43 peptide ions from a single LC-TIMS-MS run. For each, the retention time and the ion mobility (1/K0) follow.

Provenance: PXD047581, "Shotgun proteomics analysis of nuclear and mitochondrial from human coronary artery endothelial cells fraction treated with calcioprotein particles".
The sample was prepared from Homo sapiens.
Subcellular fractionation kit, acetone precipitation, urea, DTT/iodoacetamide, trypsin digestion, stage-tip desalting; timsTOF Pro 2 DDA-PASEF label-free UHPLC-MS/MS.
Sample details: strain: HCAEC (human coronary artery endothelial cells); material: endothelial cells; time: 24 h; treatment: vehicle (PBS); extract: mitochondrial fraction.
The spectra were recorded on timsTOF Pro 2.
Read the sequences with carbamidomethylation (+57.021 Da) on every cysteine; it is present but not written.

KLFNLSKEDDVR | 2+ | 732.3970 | 16.8 min | 0.975
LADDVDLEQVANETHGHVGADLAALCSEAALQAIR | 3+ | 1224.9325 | 47.2 min | 1.262
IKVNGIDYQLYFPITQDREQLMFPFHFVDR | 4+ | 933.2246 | 51.4 min | 1.080
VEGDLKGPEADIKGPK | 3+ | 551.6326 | 15.1 min | 0.848
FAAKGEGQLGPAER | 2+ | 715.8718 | 12.2 min | 0.990
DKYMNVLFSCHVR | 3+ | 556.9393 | 28.0 min | 0.844
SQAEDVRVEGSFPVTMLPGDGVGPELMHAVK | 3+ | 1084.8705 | 45.6 min | 1.187
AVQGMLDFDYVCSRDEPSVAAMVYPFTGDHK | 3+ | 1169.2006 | 48.7 min | 1.192
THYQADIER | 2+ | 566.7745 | 9.4 min | 0.893
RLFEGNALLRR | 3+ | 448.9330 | 19.8 min | 0.767
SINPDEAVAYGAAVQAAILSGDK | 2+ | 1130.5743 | 49.6 min | 1.237
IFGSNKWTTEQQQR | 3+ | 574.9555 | 17.1 min | 0.803
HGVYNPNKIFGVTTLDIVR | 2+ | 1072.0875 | 39.1 min | 1.219
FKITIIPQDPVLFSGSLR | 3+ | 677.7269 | 48.8 min | 0.875
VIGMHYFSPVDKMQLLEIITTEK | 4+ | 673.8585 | 48.7 min | 0.881
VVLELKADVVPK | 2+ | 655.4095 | 29.8 min | 0.998
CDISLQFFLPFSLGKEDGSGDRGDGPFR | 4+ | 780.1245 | 51.6 min | 1.025
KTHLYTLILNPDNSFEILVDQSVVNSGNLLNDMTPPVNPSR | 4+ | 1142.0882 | 52.7 min | 1.024
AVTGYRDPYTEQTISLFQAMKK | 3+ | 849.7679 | 38.3 min | 1.112
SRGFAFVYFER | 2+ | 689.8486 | 34.8 min | 0.977
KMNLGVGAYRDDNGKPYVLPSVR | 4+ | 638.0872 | 28.0 min | 0.914
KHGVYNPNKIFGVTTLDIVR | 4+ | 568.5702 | 34.3 min | 0.847
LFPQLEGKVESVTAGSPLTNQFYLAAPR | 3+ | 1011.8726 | 48.2 min | 1.048
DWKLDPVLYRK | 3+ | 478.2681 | 29.3 min | 0.783
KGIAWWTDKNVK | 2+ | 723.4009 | 20.1 min | 0.994
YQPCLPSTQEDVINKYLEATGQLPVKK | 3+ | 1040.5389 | 43.0 min | 1.141
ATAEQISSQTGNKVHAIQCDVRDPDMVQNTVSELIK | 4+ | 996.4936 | 40.1 min | 1.089
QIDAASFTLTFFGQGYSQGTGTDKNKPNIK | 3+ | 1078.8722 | 44.0 min | 1.184
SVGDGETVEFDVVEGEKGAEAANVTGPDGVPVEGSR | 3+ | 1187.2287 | 38.6 min | 1.101
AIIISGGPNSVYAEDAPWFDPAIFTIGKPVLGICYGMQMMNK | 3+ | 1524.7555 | 53.7 min | 1.329
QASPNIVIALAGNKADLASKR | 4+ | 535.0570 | 31.2 min | 0.833
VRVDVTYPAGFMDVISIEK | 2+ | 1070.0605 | 47.3 min | 1.234
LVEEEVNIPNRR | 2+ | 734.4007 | 18.2 min | 0.986
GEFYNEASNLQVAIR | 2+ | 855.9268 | 35.5 min | 1.072
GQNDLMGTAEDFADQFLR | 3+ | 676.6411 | 52.3 min | 0.932
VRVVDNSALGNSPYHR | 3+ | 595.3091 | 15.5 min | 0.883
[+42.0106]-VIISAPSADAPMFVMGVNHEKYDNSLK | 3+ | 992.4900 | 47.2 min | 1.090
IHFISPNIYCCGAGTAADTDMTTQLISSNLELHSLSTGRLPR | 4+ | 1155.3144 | 47.2 min | 1.207
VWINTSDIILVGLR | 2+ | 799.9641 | 51.1 min | 1.075
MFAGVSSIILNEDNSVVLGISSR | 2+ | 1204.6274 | 51.4 min | 1.298
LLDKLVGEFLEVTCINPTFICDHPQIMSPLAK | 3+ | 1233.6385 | 53.2 min | 1.237
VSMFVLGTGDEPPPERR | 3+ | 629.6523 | 31.4 min | 0.834
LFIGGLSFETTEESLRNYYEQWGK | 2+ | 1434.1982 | 51.2 min | 1.471